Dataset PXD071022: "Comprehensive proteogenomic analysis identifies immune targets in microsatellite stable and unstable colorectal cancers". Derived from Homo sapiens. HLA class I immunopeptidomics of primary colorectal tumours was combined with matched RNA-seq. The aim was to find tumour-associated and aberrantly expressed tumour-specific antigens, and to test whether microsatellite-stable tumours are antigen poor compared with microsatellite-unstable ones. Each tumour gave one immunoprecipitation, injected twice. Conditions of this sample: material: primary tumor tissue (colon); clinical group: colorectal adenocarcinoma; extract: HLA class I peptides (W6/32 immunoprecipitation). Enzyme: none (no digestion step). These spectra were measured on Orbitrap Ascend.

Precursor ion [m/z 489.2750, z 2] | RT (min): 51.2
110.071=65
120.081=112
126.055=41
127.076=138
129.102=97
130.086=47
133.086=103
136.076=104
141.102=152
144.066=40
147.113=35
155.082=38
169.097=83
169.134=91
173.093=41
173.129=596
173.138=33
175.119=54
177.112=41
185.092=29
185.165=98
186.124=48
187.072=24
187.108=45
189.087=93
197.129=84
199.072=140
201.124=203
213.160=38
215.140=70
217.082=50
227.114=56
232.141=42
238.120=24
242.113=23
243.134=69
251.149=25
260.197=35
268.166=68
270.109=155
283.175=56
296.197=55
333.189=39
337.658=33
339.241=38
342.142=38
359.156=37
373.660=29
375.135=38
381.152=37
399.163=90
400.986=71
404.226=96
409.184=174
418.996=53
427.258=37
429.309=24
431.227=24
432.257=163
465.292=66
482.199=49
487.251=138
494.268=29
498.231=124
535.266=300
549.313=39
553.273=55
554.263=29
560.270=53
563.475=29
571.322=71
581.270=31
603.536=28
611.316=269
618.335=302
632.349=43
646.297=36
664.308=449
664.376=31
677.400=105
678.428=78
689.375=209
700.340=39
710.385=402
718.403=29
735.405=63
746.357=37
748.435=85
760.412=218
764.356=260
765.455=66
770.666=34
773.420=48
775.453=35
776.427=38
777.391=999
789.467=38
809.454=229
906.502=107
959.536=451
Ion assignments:
y2	227.114
y3	342.142
y4	399.163
y5	498.231
y6	611.316
y7	710.385
y8	809.454
y9	906.502
b2	169.097
b3	268.166
y4-H2O	381.152
a2	141.102
immonium H	110.071
Rank 1: APVVLVGDHA (almost certain)
Error: +1.3 ppm; Intensity explained: 17%; Bond coverage: 8 of 9; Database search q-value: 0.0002; Protein: MAP kinase-interacting serine/threonine-protein kinase 2 (MKNK2, Q9HBH9); Residues: 456-465; Precursor neutral mass: 976.535 Da; Residues whose order the peaks leave open: H9-A10
Probably mixed in: DTAAWTVGR, charge 2, m/z 488.75; its peaks: y1 175.119, b2 217.082, y2 232.141, b4 359.156, y4 432.257, y5 618.335, y6 689.375, y7 760.412